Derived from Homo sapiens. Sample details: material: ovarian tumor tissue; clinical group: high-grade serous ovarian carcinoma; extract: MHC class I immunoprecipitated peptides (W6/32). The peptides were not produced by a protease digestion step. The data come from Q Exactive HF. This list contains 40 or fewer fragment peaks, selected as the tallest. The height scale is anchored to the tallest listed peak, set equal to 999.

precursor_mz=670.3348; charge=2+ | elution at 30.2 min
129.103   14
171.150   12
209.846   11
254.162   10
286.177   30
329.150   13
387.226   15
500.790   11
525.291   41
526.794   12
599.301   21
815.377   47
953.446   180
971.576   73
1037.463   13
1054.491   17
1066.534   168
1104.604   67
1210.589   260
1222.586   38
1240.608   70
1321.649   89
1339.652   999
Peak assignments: 286.18: y3 | 387.23: y4 | 815.38: y8 | 254.16: b2 | 525.29: b4 | 953.45: b8 | 1054.49: b9 | 1222.59: b11 | 1037.46: b9-17
Candidate: RPRDPSEDTPAV
Confidence: probable, 90%
Other candidates: none found
Formula: C55H90N18O21 | Calculated mass: 1338.6528 Da | Precursor error: +1.7 ppm | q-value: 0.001 | Protein match: Probable ubiquitin carboxyl-terminal hydrolase MINDY-4 (MINDY4, Q4G0A6) | Residues: 305-316 | Protein's organism: Homo sapiens | Observed mass: 1338.655 Da | Stretches of unproven order: R1-P2, R3-D4, P5-D8, P10-A11